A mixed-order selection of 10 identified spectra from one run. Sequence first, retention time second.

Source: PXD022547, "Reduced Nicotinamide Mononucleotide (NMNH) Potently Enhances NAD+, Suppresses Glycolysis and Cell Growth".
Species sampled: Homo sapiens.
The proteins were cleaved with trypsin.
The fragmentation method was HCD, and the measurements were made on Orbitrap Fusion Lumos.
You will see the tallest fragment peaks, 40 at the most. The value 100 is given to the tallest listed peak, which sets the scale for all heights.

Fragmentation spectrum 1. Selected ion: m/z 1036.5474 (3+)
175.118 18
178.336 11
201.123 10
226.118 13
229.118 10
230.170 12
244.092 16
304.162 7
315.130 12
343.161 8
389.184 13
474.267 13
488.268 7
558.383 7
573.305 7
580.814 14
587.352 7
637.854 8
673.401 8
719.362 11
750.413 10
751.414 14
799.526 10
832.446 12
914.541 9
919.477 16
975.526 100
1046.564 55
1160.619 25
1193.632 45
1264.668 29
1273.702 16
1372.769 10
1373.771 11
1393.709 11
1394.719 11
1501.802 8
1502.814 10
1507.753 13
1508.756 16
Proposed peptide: AGLSLK[TMT6plex]DMDLVEVNEAFAPQYLAVER
Match confidence: 99%
Not ruled out: none in contention
Identified fragments:
mz,ion
175.118,y1
304.162,y2
474.267,y4
587.352,y5
750.413,y6
975.526,y8
488.268,y8^2
1046.564,y9
1193.632,y10
1264.668,y11
1393.709,y12
1507.753,y13
799.526,b6
1160.619,b9
580.814,b9^2
1273.702,b10
1372.769,b11
1501.802,b12
751.414,b12^2
201.123,internal-LS
226.118,internal-PQ
229.118,internal-DL
244.092,internal-NE
315.130,internal-NEA
343.161,internal-EVN
389.184,internal-PQY
558.383,internal-SLK[TMT6plex]
573.305,internal-PQYLA
719.362,internal-K[TMT6plex]DMD
230.170,tag ion
1373.771,b11 iso1
1394.719,y12 iso1
1502.814,b12 iso1
1508.756,y13 iso1
tR = 94.8 min

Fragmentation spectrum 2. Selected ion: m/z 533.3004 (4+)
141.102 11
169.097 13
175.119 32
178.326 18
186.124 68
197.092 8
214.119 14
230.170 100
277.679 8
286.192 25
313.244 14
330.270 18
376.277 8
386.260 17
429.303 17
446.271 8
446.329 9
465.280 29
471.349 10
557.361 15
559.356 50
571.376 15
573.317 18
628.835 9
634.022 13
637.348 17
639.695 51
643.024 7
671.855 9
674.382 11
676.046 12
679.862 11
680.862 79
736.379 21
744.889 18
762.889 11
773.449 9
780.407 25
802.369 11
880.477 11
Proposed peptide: NVK[TMT6plex]AQSQTDRVDLGTLR
Match confidence: 99%
Not ruled out: none in contention
Identified fragments:
mz,ion
175.119,y1
446.271,y4
559.356,y5
674.382,y6
773.449,y7
465.280,y8^2
573.317,y10^2
637.348,y11^2
680.862,y12^2
744.889,y13^2
780.407,y14^2
639.695,y15^3
214.119,b2
571.376,b3
286.192,b3^2
628.835,y11-NH3^2
671.855,y12-H2O^2
736.379,y13-NH3^2
197.092,b2-NH3
277.679,b3-NH3^2
186.124,a2
429.303,internal-K[TMT6plex]A
557.361,internal-K[TMT6plex]AQ
230.170,tag ion
tR = 31.9 min

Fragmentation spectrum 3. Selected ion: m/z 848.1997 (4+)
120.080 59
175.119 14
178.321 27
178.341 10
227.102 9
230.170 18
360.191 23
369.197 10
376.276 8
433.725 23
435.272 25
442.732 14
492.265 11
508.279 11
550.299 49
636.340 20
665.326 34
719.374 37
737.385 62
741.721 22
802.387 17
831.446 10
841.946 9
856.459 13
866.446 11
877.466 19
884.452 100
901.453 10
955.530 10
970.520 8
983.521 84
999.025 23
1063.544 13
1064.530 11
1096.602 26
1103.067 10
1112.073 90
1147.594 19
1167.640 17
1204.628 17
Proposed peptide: [TMT6plex]-FMQTFVLAPEGSVANK[TMT6plex]FYVHN[Deamidated]DIFR
Match confidence: 99%
Not ruled out: none in contention
Identified fragments:
mz,ion
175.119,y1
435.272,y3
550.299,y4
665.326,y5
802.387,y6
901.453,y7
841.946,y11^2
877.466,y12^2
970.520,y14^2
999.025,y15^2
1063.544,y16^2
1112.073,y17^2
741.721,y17^3
1147.594,y18^2
508.279,b2
636.340,b3
737.385,b4
884.452,b5
983.521,b6
1096.602,b7
1167.640,b8
1103.067,y17-H2O^2
719.374,b4-H2O
866.446,b5-H2O
856.459,a5
955.530,a6
227.102,internal-PE
120.080,F immonium
230.170,tag ion
tR = 96.5 min

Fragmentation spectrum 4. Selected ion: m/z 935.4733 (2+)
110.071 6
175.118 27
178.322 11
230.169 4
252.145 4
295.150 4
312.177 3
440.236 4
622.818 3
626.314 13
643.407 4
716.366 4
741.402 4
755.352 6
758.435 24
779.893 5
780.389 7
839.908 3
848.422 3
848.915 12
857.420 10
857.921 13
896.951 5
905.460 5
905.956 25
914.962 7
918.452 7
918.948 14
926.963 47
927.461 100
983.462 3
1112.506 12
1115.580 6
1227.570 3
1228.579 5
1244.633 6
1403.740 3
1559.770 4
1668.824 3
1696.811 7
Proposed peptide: RK[TMT6plex]EDEVEEWQHR
Match confidence: 99%
Not ruled out: none in contention
Identified fragments:
mz,ion
175.118,y1
312.177,y2
440.236,y3
626.314,y4
755.352,y5
983.462,y7
1112.506,y8
857.420,y11^2
643.407,b3
758.435,b4
1115.580,b7
1244.633,b8
622.818,b8^2
779.893,b10^2
848.422,b11^2
295.150,y2-NH3
1696.811,y11-NH3
848.915,y11-NH3^2
741.402,b4-NH3
839.908,b11-NH3^2
926.963,prec-NH3^2
110.071,H immonium
230.169,tag ion
780.389,b10^2 iso1
857.921,y11^2 iso1
927.461,prec-NH3^2 iso1
tR = 23.8 min

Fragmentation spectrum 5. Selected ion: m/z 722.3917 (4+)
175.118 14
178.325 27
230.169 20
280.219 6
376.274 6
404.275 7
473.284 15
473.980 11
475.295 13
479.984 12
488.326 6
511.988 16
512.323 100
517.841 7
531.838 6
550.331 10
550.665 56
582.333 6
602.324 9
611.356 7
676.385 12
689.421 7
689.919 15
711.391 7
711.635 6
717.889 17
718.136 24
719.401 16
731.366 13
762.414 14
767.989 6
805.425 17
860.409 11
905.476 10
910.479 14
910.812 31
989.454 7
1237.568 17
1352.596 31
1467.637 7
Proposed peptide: [TMT6plex]-K[TMT6plex]TFNIK[TMT6plex]N[Deamidated]DFTEEEEAQVR
Match confidence: 99%
Not ruled out: none in contention
Identified fragments:
mz,ion
175.118,y1
473.284,y4
602.324,y5
731.366,y6
860.409,y7
989.454,y8
1237.568,y10
1352.596,y11
475.295,b4^2
531.838,b5^2
473.980,b6^3
767.989,b7^2
512.323,b7^3
550.665,b8^3
676.385,b11^3
719.401,b12^3
762.414,b13^3
805.425,b14^3
717.889,prec-H2O^4
718.136,prec-NH3^4
230.169,tag ion
tR = 55.2 min

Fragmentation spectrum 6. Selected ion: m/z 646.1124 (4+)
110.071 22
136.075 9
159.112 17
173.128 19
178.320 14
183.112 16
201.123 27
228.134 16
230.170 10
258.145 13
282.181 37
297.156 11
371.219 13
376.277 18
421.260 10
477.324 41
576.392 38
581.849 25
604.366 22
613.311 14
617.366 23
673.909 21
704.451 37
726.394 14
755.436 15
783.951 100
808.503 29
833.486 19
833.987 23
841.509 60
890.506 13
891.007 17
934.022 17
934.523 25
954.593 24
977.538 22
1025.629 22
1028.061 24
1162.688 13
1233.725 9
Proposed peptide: ISVAGVTSSNVGYLAHAIHQVTK[TMT6plex]
Match confidence: 99%
Not ruled out: none in contention
Identified fragments:
mz,ion
376.277,y1
477.324,y2
576.392,y3
704.451,y4
841.509,y5
421.260,y5^2
954.593,y6
1025.629,y7
1162.688,y8
581.849,y8^2
1233.725,y9
617.366,y9^2
673.909,y10^2
755.436,y11^2
783.951,y12^2
833.486,y13^2
890.506,y14^2
934.022,y15^2
977.538,y16^2
1028.061,y17^2
201.123,b2
183.112,b2-H2O
282.181,b3-H2O
173.128,a2
228.134,internal-QV
258.145,internal-SVA
110.071,H immonium
136.075,Y immonium
230.170,tag ion
833.987,y13^2 iso1
891.007,y14^2 iso1
934.523,y15^2 iso1
tR = 65.5 min

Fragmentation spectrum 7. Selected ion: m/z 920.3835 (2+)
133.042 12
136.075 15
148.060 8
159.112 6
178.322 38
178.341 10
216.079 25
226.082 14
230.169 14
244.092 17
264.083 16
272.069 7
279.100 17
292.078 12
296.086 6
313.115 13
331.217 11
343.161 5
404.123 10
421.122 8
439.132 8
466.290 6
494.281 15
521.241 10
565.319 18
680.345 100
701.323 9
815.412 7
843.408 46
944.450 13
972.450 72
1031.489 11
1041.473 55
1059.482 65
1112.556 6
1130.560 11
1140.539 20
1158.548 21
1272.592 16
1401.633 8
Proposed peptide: [TMT6plex]-TYADYESVNEC[Carbamidomethyl]ME
Match confidence: 99%
Not ruled out: none in contention
Identified fragments:
mz,ion
148.060,y1
279.100,y2
439.132,y3
331.217,b1
494.281,b2
565.319,b3
680.345,b4
843.408,b5
972.450,b6
1059.482,b7
1158.548,b8
1272.592,b9
1401.633,b10
421.122,y3-H2O
1041.473,b7-H2O
1140.539,b8-H2O
466.290,a2
815.412,a5
944.450,a6
1031.489,a7
1130.560,a8
226.082,internal-NE-H2O
244.092,internal-NE
264.083,internal-C[Carbamidomethyl]M-CO
292.078,internal-C[Carbamidomethyl]M
343.161,internal-VNE
404.123,internal-NEC[Carbamidomethyl]
133.042,C(cam) immonium
136.075,Y immonium
230.169,tag ion
tR = 60.6 min

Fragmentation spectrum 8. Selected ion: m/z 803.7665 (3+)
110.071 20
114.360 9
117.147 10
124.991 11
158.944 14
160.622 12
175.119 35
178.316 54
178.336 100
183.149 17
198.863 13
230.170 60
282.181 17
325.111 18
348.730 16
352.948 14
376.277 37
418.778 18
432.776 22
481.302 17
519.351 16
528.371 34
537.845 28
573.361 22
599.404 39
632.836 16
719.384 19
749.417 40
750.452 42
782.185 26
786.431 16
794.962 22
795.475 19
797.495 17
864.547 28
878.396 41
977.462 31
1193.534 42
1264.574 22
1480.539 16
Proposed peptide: GLK[TMT6plex]APPAPLAASEVTNSNSAER
Match confidence: 99%
Not ruled out: none in contention
Identified fragments:
mz,ion
175.119,y1
878.396,y8
977.462,y9
1193.534,y11
1264.574,y12
528.371,b3
599.404,b4
348.730,b5^2
864.547,b7
432.776,b7^2
481.302,b8^2
537.845,b9^2
573.361,b10^2
282.181,internal-APL
230.170,tag ion
tR = 43.2 min

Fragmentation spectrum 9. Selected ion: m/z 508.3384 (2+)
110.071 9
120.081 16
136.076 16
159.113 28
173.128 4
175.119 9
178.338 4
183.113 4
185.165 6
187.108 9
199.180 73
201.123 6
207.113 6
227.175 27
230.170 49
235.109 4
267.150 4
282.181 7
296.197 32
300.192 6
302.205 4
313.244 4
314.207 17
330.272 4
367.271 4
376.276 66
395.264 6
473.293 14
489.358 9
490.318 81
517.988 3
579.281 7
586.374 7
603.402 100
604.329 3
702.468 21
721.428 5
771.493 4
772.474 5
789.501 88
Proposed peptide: LISVLNK[TMT6plex]
Match confidence: 99%
Not ruled out: none in contention
Identified fragments:
mz,ion
376.276,y1
490.318,y2
603.402,y3
702.468,y4
789.501,y5
227.175,b2
314.207,b3
473.293,y2-NH3
586.374,y3-NH3
771.493,y5-H2O
772.474,y5-NH3
296.197,b3-H2O
395.264,b4-H2O
199.180,a2
159.113,internal-SV-CO
173.128,internal-IS-CO
183.113,internal-IS-H2O
187.108,internal-SV
201.123,internal-IS
282.181,internal-ISV-H2O
300.192,internal-ISV
230.170,tag ion
tR = 45.1 min

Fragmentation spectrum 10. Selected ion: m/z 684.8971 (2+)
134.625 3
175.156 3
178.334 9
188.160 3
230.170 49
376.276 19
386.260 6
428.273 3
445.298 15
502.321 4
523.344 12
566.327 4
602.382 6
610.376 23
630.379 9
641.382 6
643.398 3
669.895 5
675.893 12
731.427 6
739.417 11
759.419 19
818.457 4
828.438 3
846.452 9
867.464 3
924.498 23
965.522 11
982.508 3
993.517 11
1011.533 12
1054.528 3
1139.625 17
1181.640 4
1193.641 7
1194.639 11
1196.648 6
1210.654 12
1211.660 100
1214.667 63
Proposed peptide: SK[TMT6plex]GQESFK[TMT6plex]
Match confidence: 99%
Not ruled out: none in contention
Identified fragments:
mz,ion
376.276,y1
523.344,y2
610.376,y3
739.417,y4
924.498,y6
641.382,y7^2
445.298,b2
502.321,b3
630.379,b4
759.419,b5
846.452,b6
993.517,b7
428.273,b2-NH3
828.438,b6-H2O
602.382,a4
731.427,a5
818.457,a6
965.522,a7
675.893,prec-H2O^2
230.170,tag ion
tR = 24.0 min